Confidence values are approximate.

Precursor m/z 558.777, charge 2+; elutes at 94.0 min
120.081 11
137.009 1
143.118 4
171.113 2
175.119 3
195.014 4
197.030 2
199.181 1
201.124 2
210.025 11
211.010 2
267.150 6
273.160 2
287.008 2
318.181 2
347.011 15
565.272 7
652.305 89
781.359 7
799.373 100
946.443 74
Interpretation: GLFFSNFER 0.99
Monoisotopic mass: 1115.5400 Da | Matched intensity: 86% | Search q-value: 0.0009 | Protein: Protein 4.2 (EPB42, P16452) | Organism: Homo sapiens | Observed mass: 1115.539 Da
Fragment ions:
ion	m/z
y1	175.12
y4	565.27
y5	652.31
y6	799.37
y7	946.44
b2	171.11
b3	318.18
y6-18	781.36
a2	143.12
immonium F	120.08

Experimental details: Source species: Homo sapiens. Recorded for this sample: clinical group: ovarian cancer metastasis; extract: ECM enrichment, urea solubilization, trypsin digest. Enzymatic digestion was performed using trypsin. Recorded on Q Exactive.